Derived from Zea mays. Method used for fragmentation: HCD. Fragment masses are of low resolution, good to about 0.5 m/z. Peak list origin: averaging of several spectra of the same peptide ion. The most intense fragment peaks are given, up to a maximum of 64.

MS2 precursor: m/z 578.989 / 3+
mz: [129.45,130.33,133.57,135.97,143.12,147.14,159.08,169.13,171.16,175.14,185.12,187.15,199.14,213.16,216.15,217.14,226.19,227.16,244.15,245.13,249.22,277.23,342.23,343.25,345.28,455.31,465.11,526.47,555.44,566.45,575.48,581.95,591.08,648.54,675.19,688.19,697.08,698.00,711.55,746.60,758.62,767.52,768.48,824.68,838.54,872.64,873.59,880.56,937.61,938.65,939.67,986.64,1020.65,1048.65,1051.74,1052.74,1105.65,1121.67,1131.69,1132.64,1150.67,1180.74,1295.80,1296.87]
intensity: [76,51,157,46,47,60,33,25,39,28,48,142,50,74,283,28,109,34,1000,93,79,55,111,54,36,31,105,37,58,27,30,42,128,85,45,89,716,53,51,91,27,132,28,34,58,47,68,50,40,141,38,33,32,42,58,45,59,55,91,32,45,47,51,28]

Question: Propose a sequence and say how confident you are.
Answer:
- GWVPDEINLRPITPK [99%]

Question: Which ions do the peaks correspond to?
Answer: {"b2 or y2": 244.15, "y12++": 697.08, "a2": 216.15, "y8": 938.65, "y10++ or b10++": 591.08, "b2-H2O or y2-H2O": 226.19, "y12+++": 465.11, "y13++ or b13++": 746.60, "y12-H2O++": 688.19, "y11++": 648.54, "y1": 147.14, "y9": 1051.74, "y6": 711.55, "y11": 1295.80, "y9 iso1": 1052.74, "y8 iso1": 939.67, "y9++": 526.47, "y3": 345.28, "y7": 824.68, "immonium W": 159.08, "y11 iso1": 1296.87}

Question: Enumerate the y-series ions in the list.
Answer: y1, y3, y6, y7, y8, y9, y11 and y12.

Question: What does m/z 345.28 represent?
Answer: m/z 345.28 corresponds to y3, i.e. the last 3 residues (TPK), charge 1+.